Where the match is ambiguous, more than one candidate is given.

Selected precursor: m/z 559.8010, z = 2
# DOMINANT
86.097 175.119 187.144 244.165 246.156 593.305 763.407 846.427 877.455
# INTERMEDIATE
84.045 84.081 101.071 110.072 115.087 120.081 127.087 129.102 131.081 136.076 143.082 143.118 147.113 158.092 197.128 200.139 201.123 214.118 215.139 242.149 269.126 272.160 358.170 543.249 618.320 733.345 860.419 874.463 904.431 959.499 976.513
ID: AAVNGID[Carbamidomethyl]VFR - medium
Matched peaks: Imm-L/I (86.097), y7 (877.455), y1 (175.119), y6 (763.407), y4 (593.305), b2 (143.082), a2 (115.087), Imm-F (120.081), y8 (976.513), b3 (242.149), y1-NH3 (158.092), y7-NH3 (860.419), y8-NH3 (959.499), int VN (214.118)

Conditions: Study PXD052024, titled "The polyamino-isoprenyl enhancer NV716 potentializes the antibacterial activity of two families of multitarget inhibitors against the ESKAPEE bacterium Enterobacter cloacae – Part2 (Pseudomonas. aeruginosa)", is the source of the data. The sample was taken from Pseudomonas aeruginosa BWHPSA046. Sample details: strain: PAO1; material: total cell lysate; extract: streptavidin enrichment of desthiobiotin-clicked proteins. The enzyme used for digestion was trypsin. Mass spectrometer used: Q Exactive Plus. Charge deconvolution was applied to those fragments whose charge was readable.